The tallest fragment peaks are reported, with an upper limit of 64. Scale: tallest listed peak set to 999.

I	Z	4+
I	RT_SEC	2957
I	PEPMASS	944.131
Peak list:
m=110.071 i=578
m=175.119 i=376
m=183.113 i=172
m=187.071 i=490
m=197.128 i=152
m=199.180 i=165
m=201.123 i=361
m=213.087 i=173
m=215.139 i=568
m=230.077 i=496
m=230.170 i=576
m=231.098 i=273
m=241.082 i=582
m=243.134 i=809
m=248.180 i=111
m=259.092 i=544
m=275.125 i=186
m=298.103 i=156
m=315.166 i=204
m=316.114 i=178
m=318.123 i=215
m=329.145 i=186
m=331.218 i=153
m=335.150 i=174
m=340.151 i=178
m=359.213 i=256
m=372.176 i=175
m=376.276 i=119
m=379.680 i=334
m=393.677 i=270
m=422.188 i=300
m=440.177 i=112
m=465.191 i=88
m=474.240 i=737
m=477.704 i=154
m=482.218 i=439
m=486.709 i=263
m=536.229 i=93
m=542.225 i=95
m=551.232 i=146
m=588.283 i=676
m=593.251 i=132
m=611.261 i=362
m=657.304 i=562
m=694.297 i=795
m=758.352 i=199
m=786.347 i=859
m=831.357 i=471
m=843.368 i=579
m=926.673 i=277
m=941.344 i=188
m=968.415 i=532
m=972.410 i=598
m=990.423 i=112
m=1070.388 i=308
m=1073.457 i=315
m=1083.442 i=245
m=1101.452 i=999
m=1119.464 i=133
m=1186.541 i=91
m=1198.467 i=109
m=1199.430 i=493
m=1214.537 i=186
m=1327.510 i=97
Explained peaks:
1101.452 b8-H3PO4
786.347 b5-H3PO4
243.134 internal-EI
694.297 y5-CH4SO
474.240 b2
588.283 b3
972.410 b7-H3PO4
241.082 internal-EE-H2O
843.368 b6-H3PO4
110.071 Imm-H
230.170 cleaved tag
215.139 internal-EI-CO
657.304 b4-H3PO4
259.092 internal-EE
968.415 y7-CH4SO
230.077 internal-DN
1199.430 b8
187.071 internal-EG
831.357 y6-CH4SO
482.218 y3
175.119 y1
611.261 y4
1070.388 b7
231.098 internal-EE-CO
359.213 b1
1083.442 y8-CH4SO
318.123 y2-NH3
941.344 b6
275.125 internal-HH
1214.537 b9-H3PO4
329.145 internal-VGGD
316.114 internal-EGE
372.176 internal-EEI
335.150 y2
298.103 internal-EGE-H2O
331.218 a1
593.251 y4-H2O
1198.467 y9-CH4SO
1327.510 y10-CH4SO
465.191 y3-NH3
Proposed peptide: (+229.16)-EDNS(+79.97)EGEEILEEVGGDLEEEDDHHM(+15.99)EFC(+57.02)R, 0.90
Elemental formula: C147[13C]4H227N39[15N]O67PS2 | Calculated mass: 3772.4869 Da | Share of listed intensity explained: 78% | Backbone bonds with an ion: 10 of 28 | Protein: Chromodomain-helicase-DNA-binding protein 4 (CHD4, Q14839) | Protein positions: 425-453 | Precursor neutral mass: 3772.495 Da | Order not shown by the fragments: S4-G6, I9-M25

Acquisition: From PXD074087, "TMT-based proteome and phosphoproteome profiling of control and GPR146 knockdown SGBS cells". Biological source: Homo sapiens. Sample conditions: strain: SGBS; material: preadipocyte cells; extract: TiO2-enriched phosphopeptides; multiplexed conditions: control and GPR146 knockdown, 3 replicates each. Enzyme used for proteolysis: trypsin. Setup: Orbitrap Fusion Lumos, HCD.